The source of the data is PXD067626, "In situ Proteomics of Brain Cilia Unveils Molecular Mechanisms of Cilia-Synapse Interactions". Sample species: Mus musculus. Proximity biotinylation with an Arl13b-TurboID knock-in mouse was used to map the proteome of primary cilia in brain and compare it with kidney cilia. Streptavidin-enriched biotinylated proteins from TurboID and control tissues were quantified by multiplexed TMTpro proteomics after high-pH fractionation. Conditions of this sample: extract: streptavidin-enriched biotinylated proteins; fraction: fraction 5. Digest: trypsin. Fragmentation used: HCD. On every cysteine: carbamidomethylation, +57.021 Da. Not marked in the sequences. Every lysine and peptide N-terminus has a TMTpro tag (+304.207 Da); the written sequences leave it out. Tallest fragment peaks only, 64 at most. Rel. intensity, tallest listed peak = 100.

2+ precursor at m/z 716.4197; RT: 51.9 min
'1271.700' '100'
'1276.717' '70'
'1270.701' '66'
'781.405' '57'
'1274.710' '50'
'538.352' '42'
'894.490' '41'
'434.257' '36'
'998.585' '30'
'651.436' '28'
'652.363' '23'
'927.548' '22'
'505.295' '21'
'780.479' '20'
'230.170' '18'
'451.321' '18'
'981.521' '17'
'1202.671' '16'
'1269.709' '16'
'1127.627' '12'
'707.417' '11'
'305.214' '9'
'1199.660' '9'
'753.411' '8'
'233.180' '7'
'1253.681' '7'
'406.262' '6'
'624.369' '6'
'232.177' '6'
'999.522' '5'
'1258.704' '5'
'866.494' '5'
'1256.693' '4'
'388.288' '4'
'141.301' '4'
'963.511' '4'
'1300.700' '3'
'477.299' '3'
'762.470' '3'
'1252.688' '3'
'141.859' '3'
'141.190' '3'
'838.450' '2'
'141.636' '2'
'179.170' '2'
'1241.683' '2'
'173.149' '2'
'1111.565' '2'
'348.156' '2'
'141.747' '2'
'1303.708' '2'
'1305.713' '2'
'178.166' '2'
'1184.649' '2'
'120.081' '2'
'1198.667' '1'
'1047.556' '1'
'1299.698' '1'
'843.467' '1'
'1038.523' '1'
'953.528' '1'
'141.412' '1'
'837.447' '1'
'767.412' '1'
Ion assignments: 451.321 (y1), 538.352 (y2), 651.436 (y3), 780.479 (y4), 927.548 (y5), 998.585 (y6), 434.257 (b1), 505.295 (b2), 652.363 (b3), 781.405 (b4), 894.490 (b5), 981.521 (b6), 762.470 (y4-H2O), 963.511 (b6-H2O), 406.262 (a1), 477.299 (a2), 624.369 (a3), 753.411 (a4), 866.494 (a5), 953.528 (a6), 707.417 (precursor-H2O^2+), 348.156 (internal-AFE), 120.081 (imm(F)), 305.214 (whole tag)
Leading candidate: EAFEISK
Match probability: 0.99
Theoretical neutral mass: 1430.8266 Da
Share of listed intensity explained: 48%
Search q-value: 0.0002
Measured neutral mass: 1430.825 Da
Residues the ladder does not order: none